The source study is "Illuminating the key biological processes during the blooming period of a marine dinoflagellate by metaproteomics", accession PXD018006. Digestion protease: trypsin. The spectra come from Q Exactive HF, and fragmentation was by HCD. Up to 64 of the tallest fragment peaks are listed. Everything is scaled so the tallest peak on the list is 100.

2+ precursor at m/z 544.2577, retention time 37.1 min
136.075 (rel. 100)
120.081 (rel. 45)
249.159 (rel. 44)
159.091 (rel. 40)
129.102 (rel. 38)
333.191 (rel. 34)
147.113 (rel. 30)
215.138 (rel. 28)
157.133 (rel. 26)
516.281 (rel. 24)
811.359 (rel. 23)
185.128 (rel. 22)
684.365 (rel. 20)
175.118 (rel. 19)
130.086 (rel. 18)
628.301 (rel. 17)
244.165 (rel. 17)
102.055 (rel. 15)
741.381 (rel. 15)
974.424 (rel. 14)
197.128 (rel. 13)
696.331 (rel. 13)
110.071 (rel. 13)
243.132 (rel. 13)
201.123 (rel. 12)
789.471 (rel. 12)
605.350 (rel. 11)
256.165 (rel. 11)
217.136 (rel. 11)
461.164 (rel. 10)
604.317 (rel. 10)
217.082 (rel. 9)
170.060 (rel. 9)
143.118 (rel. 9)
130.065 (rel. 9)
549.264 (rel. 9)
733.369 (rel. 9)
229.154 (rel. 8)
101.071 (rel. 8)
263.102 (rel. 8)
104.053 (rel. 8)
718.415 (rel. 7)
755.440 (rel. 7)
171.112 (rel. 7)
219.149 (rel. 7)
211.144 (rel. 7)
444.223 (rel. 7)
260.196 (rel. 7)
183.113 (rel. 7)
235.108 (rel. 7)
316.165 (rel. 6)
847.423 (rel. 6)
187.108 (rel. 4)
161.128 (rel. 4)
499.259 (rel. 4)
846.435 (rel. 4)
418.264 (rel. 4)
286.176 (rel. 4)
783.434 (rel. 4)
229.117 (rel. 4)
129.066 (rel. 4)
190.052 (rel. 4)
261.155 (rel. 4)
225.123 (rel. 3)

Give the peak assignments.
ion	m/z
imm. E	102.055
imm. F	120.081
y1-H2O	129.102
y1-NH3	130.086
imm. Y	136.075
y1	147.113
imm. W	159.091
int. SE	217.082
int. FS	235.108
a2	249.159
int. DF	263.102
y2-NH3	316.165
y2	333.191
y3-H2O	444.223
y4	549.264
y5	696.331
y6	811.359
y7	974.424

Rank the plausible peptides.
1. IYDFSEWK	confident, 99%

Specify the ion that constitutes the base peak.
What appears at m/z 136.075 is imm. Y, namely the immonium ion of tyrosine.

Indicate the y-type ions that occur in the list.
y1, y2, y4, y5, y6 and y7.

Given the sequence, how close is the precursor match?
A theoretical m/z of 544.2584 puts the error at -1.3 ppm.